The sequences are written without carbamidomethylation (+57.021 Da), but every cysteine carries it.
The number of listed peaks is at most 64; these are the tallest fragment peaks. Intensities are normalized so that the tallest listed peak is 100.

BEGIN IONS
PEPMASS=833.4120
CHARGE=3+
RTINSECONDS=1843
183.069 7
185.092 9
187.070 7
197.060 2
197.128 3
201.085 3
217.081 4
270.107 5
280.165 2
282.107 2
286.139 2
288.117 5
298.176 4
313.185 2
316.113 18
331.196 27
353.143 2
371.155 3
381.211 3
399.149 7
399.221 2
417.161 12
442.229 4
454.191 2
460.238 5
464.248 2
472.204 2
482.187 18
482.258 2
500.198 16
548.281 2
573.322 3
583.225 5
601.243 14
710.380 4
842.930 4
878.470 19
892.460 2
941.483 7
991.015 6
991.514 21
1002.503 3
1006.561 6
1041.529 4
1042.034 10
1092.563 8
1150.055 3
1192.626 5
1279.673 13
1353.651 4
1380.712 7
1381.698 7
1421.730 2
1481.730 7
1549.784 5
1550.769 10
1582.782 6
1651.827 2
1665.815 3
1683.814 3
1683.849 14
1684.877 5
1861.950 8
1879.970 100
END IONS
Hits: {"[+42.0106]-SADTTTPVTTTTSGEKPAHLEPSK": 0.99}
Modified residues: acetylation on the N-terminus; Calculated monoisotopic mass: 2497.2184 Da; Precursor mass error: -1.7 ppm; Matched intensity: 63%; Backbone bonds with an ion: 14 of 23; Protein's organism: Sordaria macrospora; Measured neutral mass: 2497.214 Da; Order not fixed by the main ion series: S1-A2, P7-V8, T12-S13, G14-E15, P17-A18, P22-K24
Assigned peaks:
- 185.09: int(PS)
- 187.07: int(AD)
- 197.13: int(PV)
- 201.09: b2
- 217.08: int(DT)
- 280.17: int(TPV-H2O)
- 288.12: a3
- 298.18: int(TPV)
- 313.19: y3-H2O
- 316.11: b3
- 331.20: y3
- 399.15: b4-H2O
- 399.22: int(TTPV)
- 417.16: b4
- 442.23: y4-H2O
- 460.24: y4
- 500.20: b5-H2O
- 548.28: int(PAHLE)
- 573.32: y5
- 601.24: b6-H2O
- 710.38: y6
- 878.47: y8
- 991.02: y19²⁺
- 1006.56: y9
- 1041.53: y20²⁺
- 1192.63: y11
- 1380.71: y13
- 1683.85: y16
- 1861.95: y18-H2O
- 1879.97: y18

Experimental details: Biological source: Sordaria macrospora. Recorded for this sample: strain: R19027 (wild type); genotype: wild type; genome: PRJNA391581; material: mycelium; time: 7 days; medium: BMM liquid medium; method: trypsin digestion, pH 8. Protease for the digest: trypsin.